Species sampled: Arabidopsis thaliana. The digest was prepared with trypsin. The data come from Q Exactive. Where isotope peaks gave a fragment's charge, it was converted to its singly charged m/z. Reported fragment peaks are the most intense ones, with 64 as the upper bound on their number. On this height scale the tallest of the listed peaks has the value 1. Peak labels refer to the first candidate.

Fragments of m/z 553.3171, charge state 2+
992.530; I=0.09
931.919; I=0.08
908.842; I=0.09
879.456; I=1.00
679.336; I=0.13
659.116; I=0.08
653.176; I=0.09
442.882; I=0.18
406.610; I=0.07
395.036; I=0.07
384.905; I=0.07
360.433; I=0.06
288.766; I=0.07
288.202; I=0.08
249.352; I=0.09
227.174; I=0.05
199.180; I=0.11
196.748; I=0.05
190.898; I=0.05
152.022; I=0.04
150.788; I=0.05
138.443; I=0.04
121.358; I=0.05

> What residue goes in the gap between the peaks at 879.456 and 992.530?
The spacing of 113.074 matches leucine or isoleucine (L/I), whose residue mass is 113.084.

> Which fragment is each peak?
288.202 = y(2) +LR, 679.336 = y(5) +FED, 879.456 = y(7) +SI, 992.530 = y(8) +L, 227.174 = b(2) +IL, 199.180 = a(2)

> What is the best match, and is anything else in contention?
ILSIFEDLR - 99%

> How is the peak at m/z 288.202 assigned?
Identity of m/z 288.202: y(2) - the last 2 residues (LR), charge 1+.

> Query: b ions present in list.
b2.

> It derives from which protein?
Type I inositol polyphosphate 5-phosphatase 13 (IP5P13, Q9SYK4), residues 941 to 949; number of other genes with the same peptide: 4.